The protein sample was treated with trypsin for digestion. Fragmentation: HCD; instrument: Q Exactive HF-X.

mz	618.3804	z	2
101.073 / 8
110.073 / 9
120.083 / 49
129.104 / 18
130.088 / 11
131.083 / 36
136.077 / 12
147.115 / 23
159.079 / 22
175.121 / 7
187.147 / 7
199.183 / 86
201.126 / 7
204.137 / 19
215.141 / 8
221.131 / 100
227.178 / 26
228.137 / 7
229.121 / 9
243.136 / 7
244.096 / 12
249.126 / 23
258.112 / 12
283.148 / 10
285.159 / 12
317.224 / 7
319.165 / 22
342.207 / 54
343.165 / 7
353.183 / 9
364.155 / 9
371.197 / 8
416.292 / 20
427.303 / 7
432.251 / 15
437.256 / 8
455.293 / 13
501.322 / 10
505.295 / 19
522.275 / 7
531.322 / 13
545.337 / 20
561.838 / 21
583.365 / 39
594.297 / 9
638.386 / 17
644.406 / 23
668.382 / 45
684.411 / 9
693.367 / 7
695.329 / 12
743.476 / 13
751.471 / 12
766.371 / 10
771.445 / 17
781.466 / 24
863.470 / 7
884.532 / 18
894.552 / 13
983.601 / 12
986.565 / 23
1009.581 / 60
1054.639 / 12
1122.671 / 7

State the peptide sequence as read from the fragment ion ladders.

The precursor appears at m/z 618.3804 with charge 2+; its neutral mass is 1234.746 Da.

y ladder, read from the C-terminal end, beginning with water plus a proton (19.018):
y1 147.115: +128.097 = K
y3 317.224: +170.109 = a gap (could be A + V, or G + L/I, in either order)
y4 416.292: +99.068 = V
y5 531.322: +115.030 = D
y6 668.382: +137.060 = H
y7 781.466: +113.084 = L/I
y8 894.552: +113.086 = L/I
y9 1009.581: +115.029 = D
y10 1122.671: +113.090 = L/I
Gap from the last y ion to MH+: 113.08 = L/I

From the N-terminus, the b series, with one proton (1.007) as its origin:
b2 227.178: +226.171 = a mass that would fit L/I + L/I
b3 342.207: +115.029 = D
b4 455.293: +113.086 = L/I

That gives LLDLLHDV<170.109>K; these steps do not settle the rest. Mass does not tell L from I, so L stands for either.

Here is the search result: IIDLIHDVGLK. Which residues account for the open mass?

GL accounts for the 170.109 gap (calc. 170.106).
The whole peptide comes to 1234.729 Da, against 1234.746 measured.

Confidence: 99%
Ion assignments: 147.115 [y1], 317.224 [y3], 416.292 [y4], 531.322 [y5], 668.382 [y6], 781.466 [y7], 894.552 [y8], 1009.581 [y9], 505.295 [y9(2+)], 1122.671 [y10], 561.838 [y10(2+)], 227.178 [b2], 342.207 [b3], 455.293 [b4], 129.104 [y1-H2O], 130.088 [y1-NH3], 199.183 [a2], 110.073 [immonium H]
Likely co-fragmented peptide: SALNGLELAVLSTPPNKK/3 at m/z 618.03, with 159.079 [b2], 583.365 [y5], 684.411 [y6], 771.445 [y7], 884.532 [y8], 983.601 [y9], 1054.639 [y10]